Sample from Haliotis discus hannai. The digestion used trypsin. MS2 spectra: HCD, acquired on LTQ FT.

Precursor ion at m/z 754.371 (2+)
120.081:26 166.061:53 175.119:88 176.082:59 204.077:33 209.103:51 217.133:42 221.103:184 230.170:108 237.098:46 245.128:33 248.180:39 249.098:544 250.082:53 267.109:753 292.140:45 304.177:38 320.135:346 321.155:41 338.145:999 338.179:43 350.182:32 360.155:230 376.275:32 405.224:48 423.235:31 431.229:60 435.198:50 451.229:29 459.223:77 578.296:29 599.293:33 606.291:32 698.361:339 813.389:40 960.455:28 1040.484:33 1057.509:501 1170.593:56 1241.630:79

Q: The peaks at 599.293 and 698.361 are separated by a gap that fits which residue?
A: Gap 99.068: valine (V), residue mass 99.068.

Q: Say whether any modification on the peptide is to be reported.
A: No modification to report.

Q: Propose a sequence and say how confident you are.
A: EHAIPFDVFNYR (near certain)

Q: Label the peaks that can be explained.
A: 120.081 [imm(F)], 175.119 [y1], 209.103 [HA internal], 217.133 [PF-CO internal], 245.128 [PF internal], 249.098 [b2-H2O], 267.109 [b2], 320.135 [b3-H2O], 321.155 [y2-NH3], 338.145 [b3], 338.179 [y2], 360.155 [PFD internal], 423.235 [a4], 435.198 [y3-NH3], 451.229 [b4], 459.223 [PFDV internal], 599.293 [y4], 606.291 [PFDVF internal], 698.361 [y5], 813.389 [y6], 960.455 [y7], 1040.484 [y8-NH3], 1057.509 [y8], 1170.593 [y9], 1241.630 [y10]

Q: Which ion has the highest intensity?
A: The signal at m/z 338.145 is annotated b3: the first 3 residues (EHA), charge 1+.